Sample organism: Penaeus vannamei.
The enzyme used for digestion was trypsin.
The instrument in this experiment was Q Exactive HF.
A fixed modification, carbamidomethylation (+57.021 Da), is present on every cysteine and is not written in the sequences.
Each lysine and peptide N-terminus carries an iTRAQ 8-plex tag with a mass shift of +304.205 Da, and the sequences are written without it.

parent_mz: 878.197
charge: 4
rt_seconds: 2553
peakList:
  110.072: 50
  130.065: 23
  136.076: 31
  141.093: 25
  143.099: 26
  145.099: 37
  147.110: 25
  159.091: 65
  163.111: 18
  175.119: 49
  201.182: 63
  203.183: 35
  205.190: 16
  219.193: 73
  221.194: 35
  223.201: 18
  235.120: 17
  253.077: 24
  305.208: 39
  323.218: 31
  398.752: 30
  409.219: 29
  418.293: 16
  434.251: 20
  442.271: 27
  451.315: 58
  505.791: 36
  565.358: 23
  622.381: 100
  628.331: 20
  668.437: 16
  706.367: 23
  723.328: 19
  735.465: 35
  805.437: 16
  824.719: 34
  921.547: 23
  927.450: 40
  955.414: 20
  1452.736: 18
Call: HLIQMTIETDDHDPHGDETVWLGNK
Conf.: 90%
PTMs: only the fixed ones
Matched intensity: 39%
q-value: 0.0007
Assigned peaks: y3 = 622.381, imm(W) = 159.091, y1 = 451.315, imm(H) = 110.072, b13(2+) = 927.450, b6-H2O(2+) = 505.791, y4 = 735.465, b4(2+) = 398.752, b1 = 442.271, y5 = 921.547, y2 = 565.358, b3 = 668.437